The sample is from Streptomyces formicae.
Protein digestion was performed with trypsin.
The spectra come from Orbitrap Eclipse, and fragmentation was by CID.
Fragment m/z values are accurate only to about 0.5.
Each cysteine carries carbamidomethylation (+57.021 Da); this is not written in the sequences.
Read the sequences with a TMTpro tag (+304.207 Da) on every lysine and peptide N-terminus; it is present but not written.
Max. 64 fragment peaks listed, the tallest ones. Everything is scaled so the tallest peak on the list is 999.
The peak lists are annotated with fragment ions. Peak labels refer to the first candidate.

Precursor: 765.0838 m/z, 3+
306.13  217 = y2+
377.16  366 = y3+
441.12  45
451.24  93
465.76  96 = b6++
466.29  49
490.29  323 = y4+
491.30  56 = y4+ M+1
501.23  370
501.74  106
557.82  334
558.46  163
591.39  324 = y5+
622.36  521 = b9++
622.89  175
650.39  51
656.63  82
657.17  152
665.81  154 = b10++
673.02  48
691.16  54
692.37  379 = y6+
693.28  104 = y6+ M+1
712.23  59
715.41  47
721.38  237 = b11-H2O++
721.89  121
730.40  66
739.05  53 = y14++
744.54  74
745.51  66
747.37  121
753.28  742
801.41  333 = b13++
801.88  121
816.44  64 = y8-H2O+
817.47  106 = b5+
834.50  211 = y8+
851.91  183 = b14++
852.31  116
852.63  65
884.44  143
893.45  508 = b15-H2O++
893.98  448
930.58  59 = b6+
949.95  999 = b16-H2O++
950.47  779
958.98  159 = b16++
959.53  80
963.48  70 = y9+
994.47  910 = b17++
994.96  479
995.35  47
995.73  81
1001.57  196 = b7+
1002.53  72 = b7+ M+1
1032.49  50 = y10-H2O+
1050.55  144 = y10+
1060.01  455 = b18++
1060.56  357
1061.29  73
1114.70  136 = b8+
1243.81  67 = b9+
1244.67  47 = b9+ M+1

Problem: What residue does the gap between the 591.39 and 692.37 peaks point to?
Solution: The gap is 100.98, which matches threonine (T), residue mass 101.05.

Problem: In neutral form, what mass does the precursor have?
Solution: 2292.230 Da, found by subtracting 1.00728 from the m/z and multiplying the difference by 3.

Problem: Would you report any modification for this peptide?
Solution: Negative.

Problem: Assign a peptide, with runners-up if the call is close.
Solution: {"NVLADLALESEAATTLAMR": 0.99}

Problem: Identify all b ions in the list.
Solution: b5, b6, b7, b8, b9, b10, b13, b14, b16, b17 and b18.

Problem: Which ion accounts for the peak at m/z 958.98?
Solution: Assignment for m/z 958.98: b16++, i.e. the first 16 residues (NVLADLALESEAATTL), charge 2+.

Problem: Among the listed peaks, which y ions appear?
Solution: y2, y3, y4, y5, y6, y8, y9, y10 and y14.

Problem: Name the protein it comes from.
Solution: Acyl-CoA dehydrogenase (KY5_6350c, A0A291QII2), residues 339 to 357.